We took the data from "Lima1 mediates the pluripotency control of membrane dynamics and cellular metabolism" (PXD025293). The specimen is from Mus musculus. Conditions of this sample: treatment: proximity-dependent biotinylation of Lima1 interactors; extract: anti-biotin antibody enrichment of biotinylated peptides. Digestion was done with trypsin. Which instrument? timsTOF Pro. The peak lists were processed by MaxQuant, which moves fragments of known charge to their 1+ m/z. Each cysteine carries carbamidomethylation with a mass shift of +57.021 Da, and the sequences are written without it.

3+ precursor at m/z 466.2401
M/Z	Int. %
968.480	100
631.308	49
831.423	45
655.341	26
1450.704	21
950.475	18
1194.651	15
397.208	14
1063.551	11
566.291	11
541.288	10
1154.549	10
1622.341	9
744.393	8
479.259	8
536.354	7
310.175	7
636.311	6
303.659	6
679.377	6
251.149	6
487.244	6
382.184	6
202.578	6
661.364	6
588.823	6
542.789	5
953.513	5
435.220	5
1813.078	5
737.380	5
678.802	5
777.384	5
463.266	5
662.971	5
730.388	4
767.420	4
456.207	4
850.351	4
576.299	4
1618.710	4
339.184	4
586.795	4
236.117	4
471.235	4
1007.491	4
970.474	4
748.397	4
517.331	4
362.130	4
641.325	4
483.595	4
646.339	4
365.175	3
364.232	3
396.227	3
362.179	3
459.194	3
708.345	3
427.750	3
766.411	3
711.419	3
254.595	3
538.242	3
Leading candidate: SDILHSIFSSYK
Confidence in the match: very strong
Competing matches: nothing close
PTMs: none; Formula: C64H97N15O20; Calculated mass: 1395.7034 Da; Precursor error: -3.5 ppm; Explained intensity: 61%; Bond coverage: 9 of 11; From protein: Importin-5 (Ipo5, Q8BKC5); Species: Mus musculus; Specificity: one end was not made by the enzyme; Order not fixed by the main ion series: F8-S9, Y11-K12
Explained peaks: 310.175 (y2); 397.208 (y3); 631.308 (y5); 744.393 (y6); 831.423 (y7); 968.480 (y8); 541.288 (y9++); 1194.651 (y10); 655.341 (y11++); 566.291 (b5); 766.411 (b7); 950.475 (y8-H2O); 1063.551 (y9-H2O); 588.823 (y10-H2O++); 646.339 (y11-H2O++); 748.397 (b7-H2O); 251.149 (internal LH); 364.232 (internal ILH); 435.220 (internal SIFS); 479.259 (internal DILH)